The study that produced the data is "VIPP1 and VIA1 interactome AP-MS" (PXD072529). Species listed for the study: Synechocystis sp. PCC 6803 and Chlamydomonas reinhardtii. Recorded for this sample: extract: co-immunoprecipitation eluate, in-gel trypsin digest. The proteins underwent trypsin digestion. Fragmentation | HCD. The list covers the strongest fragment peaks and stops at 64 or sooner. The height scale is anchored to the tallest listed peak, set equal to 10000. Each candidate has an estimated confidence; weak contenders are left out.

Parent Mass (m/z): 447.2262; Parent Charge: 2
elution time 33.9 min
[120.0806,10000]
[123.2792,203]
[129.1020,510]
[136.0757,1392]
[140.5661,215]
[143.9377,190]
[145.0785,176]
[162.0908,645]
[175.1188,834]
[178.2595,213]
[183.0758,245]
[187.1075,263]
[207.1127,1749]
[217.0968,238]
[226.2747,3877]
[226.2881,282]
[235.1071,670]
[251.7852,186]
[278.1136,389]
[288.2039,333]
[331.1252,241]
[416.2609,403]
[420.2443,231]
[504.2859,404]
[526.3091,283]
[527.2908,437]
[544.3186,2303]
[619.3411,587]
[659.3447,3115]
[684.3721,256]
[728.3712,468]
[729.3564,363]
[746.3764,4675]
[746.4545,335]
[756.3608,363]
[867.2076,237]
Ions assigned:
175.12  y1+
288.20  y2+
416.26  y3+
544.32  y4+
659.34  y5+
746.38  y6+
235.11  b2+
526.31  y4-H2O+
527.29  y4-NH3+
728.37  y6-H2O+
729.36  y6-NH3+
217.10  b2-H2O+
207.11  a2+
331.13  SDQ internal
120.08  imm F
Top candidate: FSDQQLR
Confidence: 0.99
Modified residues: none
Molecular formula: C38H60N12O13
Monoisotopic mass: 892.4403 Da
Precursor error: -2.7 ppm
Bonds covered: 6 of 6
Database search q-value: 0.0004
From protein: Ribosomal protein (CHLRE_02g088900v5, A8I8Z4)
Position in protein: 114-120
Neutral mass: 892.438 Da
Stretches of unproven order: none